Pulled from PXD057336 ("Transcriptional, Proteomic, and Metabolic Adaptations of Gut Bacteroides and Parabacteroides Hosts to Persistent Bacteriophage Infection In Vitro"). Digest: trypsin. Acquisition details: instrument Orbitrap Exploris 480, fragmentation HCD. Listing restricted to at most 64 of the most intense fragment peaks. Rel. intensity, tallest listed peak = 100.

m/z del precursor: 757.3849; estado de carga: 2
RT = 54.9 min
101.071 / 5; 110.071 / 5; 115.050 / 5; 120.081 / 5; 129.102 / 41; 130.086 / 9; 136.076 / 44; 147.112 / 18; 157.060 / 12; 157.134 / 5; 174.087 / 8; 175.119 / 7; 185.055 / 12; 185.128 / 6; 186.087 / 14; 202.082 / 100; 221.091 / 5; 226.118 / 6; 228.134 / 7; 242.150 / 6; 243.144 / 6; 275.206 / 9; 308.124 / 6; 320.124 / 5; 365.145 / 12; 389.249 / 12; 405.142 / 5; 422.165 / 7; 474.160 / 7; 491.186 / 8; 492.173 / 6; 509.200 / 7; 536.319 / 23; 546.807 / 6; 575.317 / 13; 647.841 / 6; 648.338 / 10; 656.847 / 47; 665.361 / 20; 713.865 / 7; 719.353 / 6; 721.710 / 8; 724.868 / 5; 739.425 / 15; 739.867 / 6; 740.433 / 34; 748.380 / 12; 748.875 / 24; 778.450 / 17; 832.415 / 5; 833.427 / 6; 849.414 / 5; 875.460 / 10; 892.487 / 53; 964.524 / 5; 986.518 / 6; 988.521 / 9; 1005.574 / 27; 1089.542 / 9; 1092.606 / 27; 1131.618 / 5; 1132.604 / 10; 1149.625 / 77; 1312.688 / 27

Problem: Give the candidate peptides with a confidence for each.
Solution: SNYGSINLEFNKK (secure, 99%)

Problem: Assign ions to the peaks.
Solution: 120.081 [immonium F], 129.102 [y1-H2O], 130.086 [y1-NH3], 136.076 [immonium Y], 147.112 [y1], 174.087 [a2], 185.055 [b2-NH3], 202.082 [b2], 221.091 [int. YG], 228.134 [int. IN], 243.144 [int. NK], 275.206 [y2], 308.124 [int. YGS], 365.145 [b3], 389.249 [y3], 405.142 [b4-NH3], 422.165 [b4], 491.186 [b5-H2O], 492.173 [b5-NH3], 509.200 [b5], 536.319 [y4], 546.807 [y9^2], 575.317 [y10^2], 647.841 [y11-H2O^2], 648.338 [y5-NH3], 656.847 [y11^2], 665.361 [y5], 713.865 [y12^2], 748.380 [precursor-H2O^2], 748.875 [precursor-NH3^2], 778.450 [y6], 849.414 [b8], 875.460 [y7-NH3], 892.487 [y7], 1005.574 [y8], 1092.606 [y9], 1131.618 [y10-H2O], 1132.604 [y10-NH3], 1149.625 [y10], 1312.688 [y11]

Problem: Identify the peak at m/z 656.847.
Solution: Peak at m/z 656.847, assigned y11^2: the last 11 residues (YGSINLEFNKK), charge 2+.

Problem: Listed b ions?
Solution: b2, b3, b4, b5 and b8.